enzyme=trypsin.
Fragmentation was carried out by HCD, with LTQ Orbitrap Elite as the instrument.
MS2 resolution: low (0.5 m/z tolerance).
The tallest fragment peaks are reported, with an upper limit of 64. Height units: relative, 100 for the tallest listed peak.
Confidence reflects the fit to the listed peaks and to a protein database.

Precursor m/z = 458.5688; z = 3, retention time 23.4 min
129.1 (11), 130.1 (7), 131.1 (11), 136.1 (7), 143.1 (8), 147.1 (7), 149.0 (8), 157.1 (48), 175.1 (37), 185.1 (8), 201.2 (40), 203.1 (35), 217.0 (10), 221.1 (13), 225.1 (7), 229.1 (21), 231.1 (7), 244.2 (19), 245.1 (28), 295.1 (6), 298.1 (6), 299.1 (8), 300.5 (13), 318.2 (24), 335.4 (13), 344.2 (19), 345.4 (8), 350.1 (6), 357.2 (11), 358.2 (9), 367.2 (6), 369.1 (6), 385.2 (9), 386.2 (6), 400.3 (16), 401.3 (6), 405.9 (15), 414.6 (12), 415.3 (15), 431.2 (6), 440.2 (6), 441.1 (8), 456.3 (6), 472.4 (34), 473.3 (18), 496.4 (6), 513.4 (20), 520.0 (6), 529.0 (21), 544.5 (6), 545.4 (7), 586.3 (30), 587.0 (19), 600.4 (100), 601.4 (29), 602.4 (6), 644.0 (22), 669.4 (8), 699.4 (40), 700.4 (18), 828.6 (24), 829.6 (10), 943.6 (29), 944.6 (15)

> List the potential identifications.
SDDLDEVSLRPK - near certain

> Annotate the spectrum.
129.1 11 y1-H2O
130.1 7 unknown
131.1 11 unknown
136.1 7 unknown
143.1 8 unknown
147.1 7 y1
149.0 8 unknown
157.1 48 unknown
175.1 37 a2
185.1 8 b2-H2O
201.2 40 unknown
203.1 35 b2
217.0 10 unknown
221.1 13 unknown
225.1 7 unknown
229.1 21 unknown
231.1 7 unknown
244.2 19 y2
245.1 28 unknown
295.1 6 unknown
298.1 6 unknown
299.1 8 unknown
300.5 13 unknown
318.2 24 b3
335.4 13 unknown
344.2 19 unknown
345.4 8 unknown
350.1 6 y6 2+
357.2 11 unknown
358.2 9 unknown
367.2 6 unknown
369.1 6 unknown
385.2 9 unknown
386.2 6 unknown
400.3 16 y3
401.3 6 unknown
405.9 15 y7-H2O 2+
414.6 12 unknown
415.3 15 unknown
431.2 6 b4
440.2 6 unknown
441.1 8 unknown
456.3 6 unknown
472.4 34 y8 2+
473.3 18 unknown
496.4 6 y4-NH3
513.4 20 y4
520.0 6 unknown
529.0 21 y9 2+
544.5 6 unknown
545.4 7 unknown
586.3 30 y10 2+
587.0 19 unknown
600.4 100 y5
601.4 29 y5 isotope
602.4 6 unknown
644.0 22 y11 2+
669.4 8 unknown
699.4 40 y6
700.4 18 y6 isotope
828.6 24 y7
829.6 10 y7 isotope
943.6 29 y8
944.6 15 y8 isotope

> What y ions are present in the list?
y1, y2, y3, y4, y5, y6, y7, y8, y9, y10 and y11.

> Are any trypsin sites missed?
No, none.

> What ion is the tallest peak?
m/z 600.4: y5, the last 5 residues (SLRPK), charge 1+.